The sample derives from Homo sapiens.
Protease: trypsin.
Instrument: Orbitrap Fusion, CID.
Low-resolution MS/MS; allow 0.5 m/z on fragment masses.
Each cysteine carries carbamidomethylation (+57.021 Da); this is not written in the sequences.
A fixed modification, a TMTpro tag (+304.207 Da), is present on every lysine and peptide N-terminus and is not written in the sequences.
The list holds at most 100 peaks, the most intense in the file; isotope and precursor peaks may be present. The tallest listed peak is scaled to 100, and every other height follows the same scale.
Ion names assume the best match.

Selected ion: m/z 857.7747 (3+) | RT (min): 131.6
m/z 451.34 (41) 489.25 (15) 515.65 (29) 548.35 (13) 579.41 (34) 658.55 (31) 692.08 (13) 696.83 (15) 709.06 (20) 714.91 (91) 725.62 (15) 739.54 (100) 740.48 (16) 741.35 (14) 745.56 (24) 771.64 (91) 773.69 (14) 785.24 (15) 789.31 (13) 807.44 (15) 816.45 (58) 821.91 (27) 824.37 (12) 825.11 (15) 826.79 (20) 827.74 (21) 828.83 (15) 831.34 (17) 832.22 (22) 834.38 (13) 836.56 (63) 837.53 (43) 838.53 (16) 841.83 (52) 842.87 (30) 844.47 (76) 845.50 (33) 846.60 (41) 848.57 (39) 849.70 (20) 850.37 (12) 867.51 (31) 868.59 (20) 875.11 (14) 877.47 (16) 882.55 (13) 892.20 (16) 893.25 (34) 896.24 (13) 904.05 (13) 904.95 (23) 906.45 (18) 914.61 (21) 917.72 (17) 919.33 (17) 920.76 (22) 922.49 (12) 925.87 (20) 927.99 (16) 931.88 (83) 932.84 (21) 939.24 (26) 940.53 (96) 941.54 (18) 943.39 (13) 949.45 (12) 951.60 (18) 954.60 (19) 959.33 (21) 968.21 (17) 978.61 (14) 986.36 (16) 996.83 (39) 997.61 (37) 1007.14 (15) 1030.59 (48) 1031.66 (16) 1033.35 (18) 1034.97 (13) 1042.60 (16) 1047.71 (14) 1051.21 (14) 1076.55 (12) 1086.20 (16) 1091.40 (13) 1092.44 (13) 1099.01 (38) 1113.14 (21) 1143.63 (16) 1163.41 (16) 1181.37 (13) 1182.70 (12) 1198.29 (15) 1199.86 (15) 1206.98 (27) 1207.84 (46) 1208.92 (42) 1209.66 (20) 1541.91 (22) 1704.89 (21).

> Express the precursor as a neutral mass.
Using (m/z − 1.00728) × 3, the mass is 2570.302 Da.

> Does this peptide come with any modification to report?
None.

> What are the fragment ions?
mz,ion
739.54,y3
940.53,b6
714.91,b10^2
771.64,b11^2
816.45,y10^2
1030.59,y5
451.34,y1
996.83,b14^2
579.41,y2
867.51,y4
658.55,b9^2
1541.91,b11
1704.89,b12
868.59,y4 13C
941.54,b6 13C
740.48,y3 13C
1143.63,y6
1031.66,y5 13C
922.49,b6-H2O

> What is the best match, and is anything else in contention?
1. SSCSTLPDYLLYQCQK - 99%

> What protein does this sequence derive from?
AP-4 complex subunit epsilon-1 (AP4E1, Q9UPM8), residues 1117 to 1132.

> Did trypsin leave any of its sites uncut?
No, none.

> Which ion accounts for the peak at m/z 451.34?
Ion: y1. m/z: 451.34. Corresponds to the last residue (K), charge 1+.

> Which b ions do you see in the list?
b6, b9, b10, b11, b12 and b14.